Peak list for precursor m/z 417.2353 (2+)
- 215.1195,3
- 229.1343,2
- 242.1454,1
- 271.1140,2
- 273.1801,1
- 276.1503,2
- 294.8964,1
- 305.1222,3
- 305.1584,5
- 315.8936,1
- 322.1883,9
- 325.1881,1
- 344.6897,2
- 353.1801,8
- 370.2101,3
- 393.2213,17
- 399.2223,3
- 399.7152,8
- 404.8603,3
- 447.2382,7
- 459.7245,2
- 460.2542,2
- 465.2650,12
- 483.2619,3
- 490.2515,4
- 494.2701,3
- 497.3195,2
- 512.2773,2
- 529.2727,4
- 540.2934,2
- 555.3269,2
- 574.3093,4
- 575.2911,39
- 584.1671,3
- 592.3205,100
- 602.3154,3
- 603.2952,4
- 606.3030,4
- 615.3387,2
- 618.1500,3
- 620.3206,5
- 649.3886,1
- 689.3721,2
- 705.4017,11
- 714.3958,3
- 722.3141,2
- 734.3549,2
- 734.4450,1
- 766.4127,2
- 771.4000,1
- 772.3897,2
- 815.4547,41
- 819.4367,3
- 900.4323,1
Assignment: QIQAAFR [very likely]; or QLQAAFR [long shot]
These differ only by I and L, which have the same mass.
Formula: C37H60N12O10
Error: +0.6 ppm
Bond coverage: 5 of 6
Observed mass: 832.456 Da
Assigned peaks for the leading candidate: 242.1454 (b_2); 305.1584 (y_2-17); 322.1883 (y_2); 344.6897 (y_6-17^2); 353.1801 (b_3-17); 370.2101 (b_3); 393.2213 (y_3); 447.2382 (y_4-17); 494.2701 (b_5-18); 512.2773 (b_5); 575.2911 (y_5-17); 592.3205 (y_5); 705.4017 (y_6)

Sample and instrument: Sample species: Homo sapiens. Protein digestion was performed with trypsin. The experiment used timsTOF Pro as its mass spectrometer. Fragment peaks have been charge-reduced to 1+ wherever their charge could be determined.